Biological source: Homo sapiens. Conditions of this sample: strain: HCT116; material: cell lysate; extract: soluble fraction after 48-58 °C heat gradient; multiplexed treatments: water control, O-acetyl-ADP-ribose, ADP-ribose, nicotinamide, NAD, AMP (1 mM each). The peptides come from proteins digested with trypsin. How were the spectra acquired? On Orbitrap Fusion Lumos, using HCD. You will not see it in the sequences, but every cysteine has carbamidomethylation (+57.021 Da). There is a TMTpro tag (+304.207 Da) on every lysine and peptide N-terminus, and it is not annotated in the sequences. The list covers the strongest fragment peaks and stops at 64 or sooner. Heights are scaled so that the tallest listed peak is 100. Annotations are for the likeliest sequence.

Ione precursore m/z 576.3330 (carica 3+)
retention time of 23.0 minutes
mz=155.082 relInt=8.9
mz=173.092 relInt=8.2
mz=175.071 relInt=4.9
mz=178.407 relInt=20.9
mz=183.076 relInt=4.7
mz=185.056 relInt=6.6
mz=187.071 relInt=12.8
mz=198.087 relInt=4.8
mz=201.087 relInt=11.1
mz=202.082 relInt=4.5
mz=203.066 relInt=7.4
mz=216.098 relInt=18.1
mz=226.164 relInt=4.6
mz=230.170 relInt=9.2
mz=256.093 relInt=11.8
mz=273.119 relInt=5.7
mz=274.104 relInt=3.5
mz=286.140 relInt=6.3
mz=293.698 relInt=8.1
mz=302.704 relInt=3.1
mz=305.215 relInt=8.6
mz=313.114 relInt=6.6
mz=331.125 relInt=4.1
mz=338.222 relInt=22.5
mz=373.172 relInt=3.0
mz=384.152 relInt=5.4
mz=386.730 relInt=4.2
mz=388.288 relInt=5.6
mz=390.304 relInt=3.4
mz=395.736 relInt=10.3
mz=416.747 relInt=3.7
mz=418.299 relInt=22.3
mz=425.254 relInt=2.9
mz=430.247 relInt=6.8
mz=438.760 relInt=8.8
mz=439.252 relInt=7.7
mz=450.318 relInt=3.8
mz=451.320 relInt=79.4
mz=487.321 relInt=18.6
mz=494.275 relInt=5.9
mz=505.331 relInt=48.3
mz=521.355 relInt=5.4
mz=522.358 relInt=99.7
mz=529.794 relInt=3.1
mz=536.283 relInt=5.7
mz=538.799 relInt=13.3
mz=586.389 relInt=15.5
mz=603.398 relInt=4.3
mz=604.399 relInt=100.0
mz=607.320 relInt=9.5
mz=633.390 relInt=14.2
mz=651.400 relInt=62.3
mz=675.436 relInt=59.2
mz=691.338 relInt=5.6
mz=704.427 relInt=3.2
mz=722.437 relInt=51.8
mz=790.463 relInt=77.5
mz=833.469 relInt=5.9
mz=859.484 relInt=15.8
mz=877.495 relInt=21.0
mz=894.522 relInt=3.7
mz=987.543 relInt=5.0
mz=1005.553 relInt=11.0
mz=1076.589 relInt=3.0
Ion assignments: 451.320 -> y1, 226.164 -> y1^2, 522.358 -> y2, 651.400 -> y3, 722.437 -> y4, 418.299 -> b1, 505.331 -> b2, 604.399 -> b3, 675.436 -> b4, 790.463 -> b5, 877.495 -> b6, 1005.553 -> b7, 1076.589 -> b8, 633.390 -> y3-H2O, 704.427 -> y4-H2O, 833.469 -> y5-NH3, 416.747 -> y5-H2O^2, 487.321 -> b2-H2O, 586.389 -> b3-H2O, 859.484 -> b6-H2O, 987.543 -> b7-H2O, 390.304 -> a1, 173.092 -> AE-CO internal, 175.071 -> DS-CO internal, 183.076 -> AE-H2O internal, 185.056 -> DS-H2O internal, 187.071 -> AD internal, 198.087 -> SQ-H2O internal, 201.087 -> AE internal, 203.066 -> DS internal, 216.098 -> SQ internal, 256.093 -> ADS-H2O internal, 274.104 -> ADS internal, 286.140 -> VAD internal, 313.114 -> DSQ-H2O internal, 331.125 -> DSQ internal, 373.172 -> SVAD internal, 305.215 -> intact tag
Match: LSVADSQAEAK
Confidence: 0.99
PTMs: only the fixed ones | Monoisotopic mass: 1725.9758 Da | Precursor error: +0.8 ppm | Bonds covered: 10 of 10 | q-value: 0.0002 | Source protein: Stalled ribosome sensor GCN1 (GCN1, Q92616) | Protein positions: 499-509